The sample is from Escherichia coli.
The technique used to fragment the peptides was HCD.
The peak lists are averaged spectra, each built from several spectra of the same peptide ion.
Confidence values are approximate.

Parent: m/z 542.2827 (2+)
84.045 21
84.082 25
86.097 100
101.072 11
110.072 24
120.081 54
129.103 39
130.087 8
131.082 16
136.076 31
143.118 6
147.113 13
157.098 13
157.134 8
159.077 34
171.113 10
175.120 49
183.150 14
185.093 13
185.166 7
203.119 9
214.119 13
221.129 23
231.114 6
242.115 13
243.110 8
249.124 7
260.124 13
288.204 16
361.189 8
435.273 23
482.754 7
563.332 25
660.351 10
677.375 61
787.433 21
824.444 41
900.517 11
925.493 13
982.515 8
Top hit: TGTFNQFIR [confident]
Chemical formula: C49H74N14O14
Backbone bonds with an ion: 8 of 8
From protein: Lipophilic envelope-spanning tunnel protein B (letB, P76272)
Residues: 827-835
Organism: Escherichia coli
Explained peaks: 175.12 -> y1, 288.20 -> y2, 435.27 -> y3, 563.33 -> y4, 677.38 -> y5, 824.44 -> y6, 925.49 -> y7, 982.52 -> y8, 159.08 -> b2, 260.12 -> b3, 660.35 -> y5-NH3, 482.75 -> y8-H2O++, 242.12 -> b3-H2O, 131.08 -> a2, 221.13 -> internal TF-CO, 231.11 -> internal TF-H2O, 243.11 -> internal NQ, 249.12 -> internal TF, 84.05 -> imm Q-NH3, 86.10 -> imm L/I, 101.07 -> imm Q, 120.08 -> imm F